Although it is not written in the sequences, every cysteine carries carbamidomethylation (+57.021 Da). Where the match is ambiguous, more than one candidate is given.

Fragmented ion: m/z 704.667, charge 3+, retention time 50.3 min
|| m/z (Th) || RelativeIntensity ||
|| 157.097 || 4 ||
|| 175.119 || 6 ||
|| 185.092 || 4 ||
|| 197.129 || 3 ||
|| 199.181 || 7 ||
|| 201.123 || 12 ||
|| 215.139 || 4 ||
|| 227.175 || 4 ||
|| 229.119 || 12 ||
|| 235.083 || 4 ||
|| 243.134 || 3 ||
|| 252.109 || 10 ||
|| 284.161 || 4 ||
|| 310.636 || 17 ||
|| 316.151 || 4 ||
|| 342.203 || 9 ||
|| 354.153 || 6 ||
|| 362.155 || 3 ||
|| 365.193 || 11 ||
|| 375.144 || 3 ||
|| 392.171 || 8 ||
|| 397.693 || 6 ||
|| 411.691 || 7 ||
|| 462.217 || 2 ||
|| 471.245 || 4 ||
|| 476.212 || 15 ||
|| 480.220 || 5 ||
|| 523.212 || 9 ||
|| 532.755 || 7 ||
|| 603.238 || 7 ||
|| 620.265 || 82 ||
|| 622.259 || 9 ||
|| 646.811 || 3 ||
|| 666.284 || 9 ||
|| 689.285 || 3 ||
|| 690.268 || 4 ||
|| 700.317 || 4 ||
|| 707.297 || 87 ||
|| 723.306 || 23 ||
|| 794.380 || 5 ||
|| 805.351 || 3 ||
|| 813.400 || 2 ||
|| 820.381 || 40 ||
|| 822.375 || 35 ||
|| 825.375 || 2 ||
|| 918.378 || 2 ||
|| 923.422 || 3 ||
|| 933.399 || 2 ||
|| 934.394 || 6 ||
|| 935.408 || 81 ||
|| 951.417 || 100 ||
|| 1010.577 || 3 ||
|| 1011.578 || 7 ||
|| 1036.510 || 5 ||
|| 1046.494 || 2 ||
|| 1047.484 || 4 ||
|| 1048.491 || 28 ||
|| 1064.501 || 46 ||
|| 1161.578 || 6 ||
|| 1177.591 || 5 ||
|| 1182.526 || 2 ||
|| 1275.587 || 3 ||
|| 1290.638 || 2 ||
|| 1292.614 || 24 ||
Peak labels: 175.12 y1, 392.17 y3, 523.21 y4, 620.27 y5, 310.64 y5++, 707.30 y6, 354.15 y6++, 820.38 y7, 935.41 y8, 1048.49 y9, 1161.58 y10, 252.11 b2, 365.19 b3, 480.22 b4, 666.28 b6, 723.31 b7, 362.16 b7++, 822.38 b8, 411.69 b8++, 951.42 b9, 476.21 b9++, 1064.50 b10, 532.76 b10++, 1177.59 b11, 1292.61 b12, 646.81 b12++, 375.14 y3-NH3, 603.24 y5-NH3, 689.29 y6-H2O, 690.27 y6-NH3, 918.38 y8-NH3, 235.08 b2-NH3, 805.35 b8-NH3, 933.40 b9-H2O, 934.39 b9-NH3, 1046.49 b10-H2O, 1047.48 b10-NH3, 1275.59 b12-NH3, 794.38 a8, 923.42 a9, 1036.51 a10, 157.10 int GV, 185.09 int SP, 199.18 int II-CO, 201.12 int IS, 215.14 int EI-CO, 227.18 int II, 229.12 int LN[Deamidated], 243.13 int EI, 316.15 int DIS, 342.20 int VEI, 471.25 int EIID
Possible sequences:
1. NHLN[Deamidated]GEGVEIIDISPMGCR	98%
Modified residues: deamidation on N4; Intensity explained: 95%; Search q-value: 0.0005; Protein: S-ribosylhomocysteine lyase (luxS, Q8KM01); Protein positions: 66-84; Species: Photorhabdus laumondii; Neutral mass: 2110.979 Da; Order not fixed by the main ion series: N1-H2, G5-E6, G17-C18

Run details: Organism of origin: Photorhabdus laumondii. Cleaved with trypsin. Instrument for these spectra: Q Exactive.